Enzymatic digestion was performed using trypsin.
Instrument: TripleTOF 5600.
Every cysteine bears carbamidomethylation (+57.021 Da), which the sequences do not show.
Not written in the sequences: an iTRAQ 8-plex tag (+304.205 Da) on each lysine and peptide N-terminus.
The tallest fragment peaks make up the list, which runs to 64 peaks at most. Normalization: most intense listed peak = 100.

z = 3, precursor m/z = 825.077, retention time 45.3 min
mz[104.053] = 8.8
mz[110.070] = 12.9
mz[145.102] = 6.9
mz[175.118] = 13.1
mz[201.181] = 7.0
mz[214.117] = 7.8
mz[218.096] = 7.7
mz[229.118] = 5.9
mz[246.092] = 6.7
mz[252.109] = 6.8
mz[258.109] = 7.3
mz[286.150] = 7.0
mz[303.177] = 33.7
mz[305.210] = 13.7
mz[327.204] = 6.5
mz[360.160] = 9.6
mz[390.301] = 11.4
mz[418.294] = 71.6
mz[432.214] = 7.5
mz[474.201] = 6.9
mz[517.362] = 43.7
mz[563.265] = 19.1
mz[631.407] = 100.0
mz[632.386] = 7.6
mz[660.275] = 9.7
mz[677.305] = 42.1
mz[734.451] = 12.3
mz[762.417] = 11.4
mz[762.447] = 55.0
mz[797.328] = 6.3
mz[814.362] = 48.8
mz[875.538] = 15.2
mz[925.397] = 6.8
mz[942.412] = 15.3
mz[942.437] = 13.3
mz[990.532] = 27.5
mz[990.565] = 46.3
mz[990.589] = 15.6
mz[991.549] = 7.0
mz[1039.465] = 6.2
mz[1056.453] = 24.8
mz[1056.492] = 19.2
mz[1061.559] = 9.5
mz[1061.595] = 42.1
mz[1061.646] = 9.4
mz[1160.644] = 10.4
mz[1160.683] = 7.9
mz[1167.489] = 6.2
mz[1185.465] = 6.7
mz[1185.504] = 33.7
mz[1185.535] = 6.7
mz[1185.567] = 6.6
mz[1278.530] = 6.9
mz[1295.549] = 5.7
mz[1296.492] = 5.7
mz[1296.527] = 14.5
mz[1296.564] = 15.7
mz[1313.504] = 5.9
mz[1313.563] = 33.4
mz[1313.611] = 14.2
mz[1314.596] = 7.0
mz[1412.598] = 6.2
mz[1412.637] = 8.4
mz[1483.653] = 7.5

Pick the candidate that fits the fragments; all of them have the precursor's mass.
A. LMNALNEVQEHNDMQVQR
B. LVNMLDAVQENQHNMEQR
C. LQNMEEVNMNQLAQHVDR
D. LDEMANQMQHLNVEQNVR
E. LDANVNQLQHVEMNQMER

Answer: B

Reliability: almost certain, 99%
Peaks accounted for: 175.12 is y1 +R; 303.18 is y2 +Q; 432.21 is y3 +E; 563.27 is y4 +M; 677.31 is y5 +N; 814.36 is y6 +H; 942.41 is y7 +Q; 1056.45 is y8 +N; 1185.50 is y9 +E; 1313.56 is y10 +Q; 1412.64 is y11 +V; 1483.65 is y12 +A; 418.29 is b1 +L; 517.36 is b2 +V; 631.41 is b3 +N; 762.45 is b4 +M; 875.54 is b5 +L; 990.57 is b6 +D; 1061.60 is b7 +A; 1160.68 is b8 +V; 286.15 is y2-NH3; 660.28 is y5-NH3; 797.33 is y6-NH3; 925.40 is y7-NH3; 1167.49 is y9-H2O; 1295.55 is y10-H2O; 1296.53 is y10-NH3; 390.30 is a1; 734.45 is a4; 214.12 is int VN; 218.10 is int NM-CO; 229.12 is int LD; 246.09 is int NM; 252.11 is int HN; 258.11 is int QE; 360.16 is int MLD; 474.20 is int NMLD; 104.05 is imm. M; 110.07 is imm. H; 305.21 is cleaved tag